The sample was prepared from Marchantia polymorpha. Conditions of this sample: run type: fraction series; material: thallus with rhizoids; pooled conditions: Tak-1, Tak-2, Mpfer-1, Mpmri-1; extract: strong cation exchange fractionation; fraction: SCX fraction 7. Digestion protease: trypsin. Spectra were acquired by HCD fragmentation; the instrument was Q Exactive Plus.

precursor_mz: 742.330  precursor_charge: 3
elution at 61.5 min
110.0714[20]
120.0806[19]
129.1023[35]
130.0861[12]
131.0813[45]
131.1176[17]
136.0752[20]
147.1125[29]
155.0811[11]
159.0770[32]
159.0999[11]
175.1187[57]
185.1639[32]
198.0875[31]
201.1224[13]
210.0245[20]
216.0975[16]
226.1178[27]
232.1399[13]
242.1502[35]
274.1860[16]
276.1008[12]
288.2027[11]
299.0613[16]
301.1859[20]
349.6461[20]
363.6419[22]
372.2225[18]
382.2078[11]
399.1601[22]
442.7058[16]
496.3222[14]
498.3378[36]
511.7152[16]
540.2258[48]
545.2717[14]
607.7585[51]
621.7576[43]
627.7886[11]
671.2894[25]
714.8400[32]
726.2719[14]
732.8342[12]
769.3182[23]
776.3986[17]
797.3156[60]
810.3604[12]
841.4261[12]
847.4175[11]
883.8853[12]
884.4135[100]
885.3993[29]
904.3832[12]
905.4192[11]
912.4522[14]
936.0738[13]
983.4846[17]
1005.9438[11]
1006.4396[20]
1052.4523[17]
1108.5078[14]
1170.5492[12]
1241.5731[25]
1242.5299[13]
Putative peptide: DDRDSHAPGAGYVPQSDFYK
Est. probability: 0.90
PTMs: none; Elemental formula: C97H137N27O34; Explained intensity: 43%; Backbone bonds with an ion: 7 of 19
Explained peaks: 110.07 = imm H | 120.08 = imm F | 129.10 = y1-H2O | 130.09 = y1-NH3 | 136.08 = imm Y | 147.11 = y1 | 226.12 = internal APG | 363.64 = b6++ | 399.16 = b7++ | 442.71 = y7++ | 511.72 = b10++ | 540.23 = b11++ | 545.27 = internal PGAGYV | 621.76 = b12++ | 671.29 = b13++ | 714.84 = y13++ | 726.27 = b6 | 769.32 = a7 | 797.32 = b7 | 884.41 = y7 | 983.48 = y8 | 1242.53 = b12